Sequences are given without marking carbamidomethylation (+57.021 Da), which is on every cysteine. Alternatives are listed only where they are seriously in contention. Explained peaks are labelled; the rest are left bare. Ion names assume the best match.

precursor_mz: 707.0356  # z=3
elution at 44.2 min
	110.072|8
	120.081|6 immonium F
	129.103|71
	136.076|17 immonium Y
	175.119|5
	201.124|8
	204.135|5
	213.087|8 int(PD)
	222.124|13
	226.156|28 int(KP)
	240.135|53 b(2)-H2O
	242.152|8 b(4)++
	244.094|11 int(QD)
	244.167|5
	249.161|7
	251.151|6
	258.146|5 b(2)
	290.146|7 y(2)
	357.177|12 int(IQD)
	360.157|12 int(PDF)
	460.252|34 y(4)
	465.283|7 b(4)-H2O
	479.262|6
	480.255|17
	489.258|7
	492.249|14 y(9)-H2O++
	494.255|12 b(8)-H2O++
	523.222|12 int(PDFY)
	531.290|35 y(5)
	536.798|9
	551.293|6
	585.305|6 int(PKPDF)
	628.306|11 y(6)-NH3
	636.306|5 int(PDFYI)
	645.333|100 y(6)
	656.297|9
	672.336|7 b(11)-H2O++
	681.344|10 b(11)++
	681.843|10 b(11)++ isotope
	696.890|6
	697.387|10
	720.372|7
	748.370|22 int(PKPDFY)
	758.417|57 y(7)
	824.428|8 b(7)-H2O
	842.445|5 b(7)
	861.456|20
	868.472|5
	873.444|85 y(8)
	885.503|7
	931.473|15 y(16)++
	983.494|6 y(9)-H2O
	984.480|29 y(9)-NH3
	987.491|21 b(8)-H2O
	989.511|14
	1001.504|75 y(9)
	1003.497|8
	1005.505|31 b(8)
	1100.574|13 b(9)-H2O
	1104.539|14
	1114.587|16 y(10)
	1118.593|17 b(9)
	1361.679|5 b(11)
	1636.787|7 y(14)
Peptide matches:
- EKPKPDFYIQDINAGLRD (prob. 99%)
PTMs: none | Chemical formula: C95H147N25O30 | Calculated mass: 2118.0746 Da | Matched intensity: 76% | Bonds covered: 11 of 17 | Protein's organism: Homo sapiens | Measured neutral mass: 2118.085 Da | Stretches of unproven order: E1-K2, P3-K4, P5-F7, G15-L16, R17-D18

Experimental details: organism=Homo sapiens. Fragmented using HCD.